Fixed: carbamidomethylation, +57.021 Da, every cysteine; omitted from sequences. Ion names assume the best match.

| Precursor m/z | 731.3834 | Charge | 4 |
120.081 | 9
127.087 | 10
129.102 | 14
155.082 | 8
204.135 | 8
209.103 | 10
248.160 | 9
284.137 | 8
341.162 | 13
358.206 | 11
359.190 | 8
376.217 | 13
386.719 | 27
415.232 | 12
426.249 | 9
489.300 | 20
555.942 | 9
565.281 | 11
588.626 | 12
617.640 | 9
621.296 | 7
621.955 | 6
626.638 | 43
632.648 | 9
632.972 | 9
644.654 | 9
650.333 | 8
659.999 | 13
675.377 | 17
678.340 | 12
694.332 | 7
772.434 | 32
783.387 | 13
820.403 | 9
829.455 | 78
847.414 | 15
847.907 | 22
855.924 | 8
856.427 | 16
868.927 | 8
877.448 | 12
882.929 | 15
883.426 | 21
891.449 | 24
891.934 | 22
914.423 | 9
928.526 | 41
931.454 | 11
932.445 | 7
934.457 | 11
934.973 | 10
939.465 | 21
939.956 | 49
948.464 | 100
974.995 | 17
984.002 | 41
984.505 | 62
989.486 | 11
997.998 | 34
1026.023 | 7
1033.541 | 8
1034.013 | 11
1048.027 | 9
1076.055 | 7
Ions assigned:
248.160,y2
376.217,y3
489.300,y4
675.377,y5
772.434,y6
386.719,y6^2+
829.455,y7
415.232,y7^2+
928.526,y8
855.924,b14^2+
891.449,b15^2+
948.464,b16^2+
632.648,b16^3+
997.998,b17^2+
1076.055,b19^2+
129.102,y1-H2O
358.206,y3-H2O
359.190,y3-NH3
783.387,b13-NH3^2+
847.414,b14-NH3^2+
882.929,b15-NH3^2+
939.465,b16-H2O^2+
939.956,b16-NH3^2+
989.486,b17-NH3^2+
127.087,internal-GP-CO
155.082,internal-GP
284.137,internal-PW
341.162,internal-GPW
120.081,imm(F)
883.426,b15-NH3^2+ isotope
Proposed peptides:
1) QQSNEHLRRQFASQANVVGPWIQTK (good, 90%)
Chemical formula: C127H200N42O38 | Theoretical neutral mass: 2921.5009 Da | Precursor error: +1.2 ppm | Matched intensity: 58% | Bonds covered: 10 of 24 | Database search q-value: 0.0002 | Source protein: Alpha-actinin-4 (ACTN4, O43707) | Neutral mass: 2921.504 Da

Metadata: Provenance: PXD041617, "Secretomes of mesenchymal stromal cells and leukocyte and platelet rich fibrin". The specimen is from Homo sapiens. Experimental condition: material: L-PRF conditioned medium; extract: conditioned medium, 3 kDa ultrafiltration. Proteins were digested with trypsin. MS/MS on LTQ Orbitrap Elite, fragmentation by HCD.